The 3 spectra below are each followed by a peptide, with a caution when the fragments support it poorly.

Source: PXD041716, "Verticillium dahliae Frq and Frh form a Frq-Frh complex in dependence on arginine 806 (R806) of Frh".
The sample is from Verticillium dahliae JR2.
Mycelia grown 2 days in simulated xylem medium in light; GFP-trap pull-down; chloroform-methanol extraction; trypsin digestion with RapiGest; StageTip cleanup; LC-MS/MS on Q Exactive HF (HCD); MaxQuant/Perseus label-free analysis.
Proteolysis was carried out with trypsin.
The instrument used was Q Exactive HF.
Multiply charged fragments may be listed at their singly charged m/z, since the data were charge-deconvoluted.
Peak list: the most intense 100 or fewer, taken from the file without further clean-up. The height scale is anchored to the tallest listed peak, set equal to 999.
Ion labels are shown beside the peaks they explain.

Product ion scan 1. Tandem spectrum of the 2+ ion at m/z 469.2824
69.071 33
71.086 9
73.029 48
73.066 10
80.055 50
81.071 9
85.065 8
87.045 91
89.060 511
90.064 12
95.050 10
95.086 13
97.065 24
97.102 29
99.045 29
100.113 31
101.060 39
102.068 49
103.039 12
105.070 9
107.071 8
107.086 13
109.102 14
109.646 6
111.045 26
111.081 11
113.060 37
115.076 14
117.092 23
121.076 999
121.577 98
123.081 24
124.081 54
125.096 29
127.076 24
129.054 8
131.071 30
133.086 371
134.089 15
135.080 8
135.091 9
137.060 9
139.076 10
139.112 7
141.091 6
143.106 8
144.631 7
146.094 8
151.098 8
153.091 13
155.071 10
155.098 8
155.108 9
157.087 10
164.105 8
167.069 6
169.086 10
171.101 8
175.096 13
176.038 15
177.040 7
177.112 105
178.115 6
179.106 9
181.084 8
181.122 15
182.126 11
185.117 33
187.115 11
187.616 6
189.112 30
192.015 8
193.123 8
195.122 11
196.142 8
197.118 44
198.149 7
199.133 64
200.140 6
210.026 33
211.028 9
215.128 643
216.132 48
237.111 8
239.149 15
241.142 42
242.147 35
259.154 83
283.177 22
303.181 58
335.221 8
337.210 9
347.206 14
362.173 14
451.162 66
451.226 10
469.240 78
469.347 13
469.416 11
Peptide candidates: no reliable match
Precursor neutral mass: 936.550 Da

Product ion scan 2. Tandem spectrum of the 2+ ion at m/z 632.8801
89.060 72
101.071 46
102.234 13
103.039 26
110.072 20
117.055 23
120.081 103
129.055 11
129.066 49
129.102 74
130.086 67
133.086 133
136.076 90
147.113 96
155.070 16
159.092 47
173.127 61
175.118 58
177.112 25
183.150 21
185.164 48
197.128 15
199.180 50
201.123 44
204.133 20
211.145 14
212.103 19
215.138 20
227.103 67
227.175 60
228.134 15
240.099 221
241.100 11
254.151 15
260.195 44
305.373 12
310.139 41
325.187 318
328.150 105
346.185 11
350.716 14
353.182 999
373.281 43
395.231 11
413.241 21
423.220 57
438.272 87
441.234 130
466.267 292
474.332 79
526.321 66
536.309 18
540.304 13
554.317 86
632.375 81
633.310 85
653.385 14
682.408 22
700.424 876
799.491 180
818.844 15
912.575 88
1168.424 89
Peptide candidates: no reliable match
Precursor neutral mass: 1263.746 Da

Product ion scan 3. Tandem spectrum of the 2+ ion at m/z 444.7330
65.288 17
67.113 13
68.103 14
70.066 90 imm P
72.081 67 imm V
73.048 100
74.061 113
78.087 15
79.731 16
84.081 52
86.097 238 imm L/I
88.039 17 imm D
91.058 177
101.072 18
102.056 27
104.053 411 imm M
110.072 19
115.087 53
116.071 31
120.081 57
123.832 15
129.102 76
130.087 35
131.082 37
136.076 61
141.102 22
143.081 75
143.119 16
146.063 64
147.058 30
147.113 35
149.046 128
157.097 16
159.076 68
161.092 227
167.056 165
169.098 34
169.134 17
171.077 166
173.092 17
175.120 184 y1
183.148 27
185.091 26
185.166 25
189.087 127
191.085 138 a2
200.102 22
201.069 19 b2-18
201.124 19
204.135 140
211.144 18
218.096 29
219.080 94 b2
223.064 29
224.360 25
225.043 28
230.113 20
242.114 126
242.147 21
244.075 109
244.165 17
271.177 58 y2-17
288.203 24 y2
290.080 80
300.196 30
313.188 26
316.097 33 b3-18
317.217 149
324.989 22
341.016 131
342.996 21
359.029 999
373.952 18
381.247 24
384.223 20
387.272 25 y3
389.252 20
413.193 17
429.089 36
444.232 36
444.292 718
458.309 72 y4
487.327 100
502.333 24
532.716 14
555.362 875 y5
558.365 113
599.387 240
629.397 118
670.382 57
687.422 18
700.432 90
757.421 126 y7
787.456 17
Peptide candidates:
1. MSDPAVIR (prob. 0.98)
Elemental formula: C37H65N11O12S | Monoisotopic mass: 887.4535 Da | Precursor error: -2.3 ppm | Bond coverage: 7 of 7 | Species: Verticillium dahliae | Precursor neutral mass: 887.451 Da | Order taken from the database: none